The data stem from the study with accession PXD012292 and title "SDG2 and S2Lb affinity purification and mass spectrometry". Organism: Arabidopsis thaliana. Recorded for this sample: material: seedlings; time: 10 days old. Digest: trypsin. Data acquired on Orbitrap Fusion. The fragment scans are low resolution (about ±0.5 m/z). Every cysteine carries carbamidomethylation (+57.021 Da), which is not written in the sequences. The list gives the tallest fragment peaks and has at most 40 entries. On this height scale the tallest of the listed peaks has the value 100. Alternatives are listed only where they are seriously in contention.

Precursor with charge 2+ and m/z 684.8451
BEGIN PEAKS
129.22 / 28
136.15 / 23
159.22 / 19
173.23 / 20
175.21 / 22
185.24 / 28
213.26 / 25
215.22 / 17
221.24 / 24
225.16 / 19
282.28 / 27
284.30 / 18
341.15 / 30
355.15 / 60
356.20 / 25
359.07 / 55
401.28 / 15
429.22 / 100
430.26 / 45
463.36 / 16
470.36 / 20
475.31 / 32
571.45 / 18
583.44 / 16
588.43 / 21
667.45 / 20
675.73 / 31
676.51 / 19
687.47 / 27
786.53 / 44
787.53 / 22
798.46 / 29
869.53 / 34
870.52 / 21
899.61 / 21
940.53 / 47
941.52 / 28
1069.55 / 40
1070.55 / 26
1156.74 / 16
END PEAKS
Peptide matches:
- VSIEAASTFGW(+15.99)GK	likely, 70%
Neutral mass: 1367.676 Da
Fragment assignments: y1-H2O at 129.22, a2 at 159.22, b3-H2O at 282.28, a4 at 401.28, b4 at 429.22, y4 at 463.36, b6 at 571.45, precursor-H2O++ at 675.73, y7 at 798.46, y8 at 869.53, y8 isotope at 870.52, y9 at 940.53, y9 isotope at 941.52, y10 at 1069.55, y10 isotope at 1070.55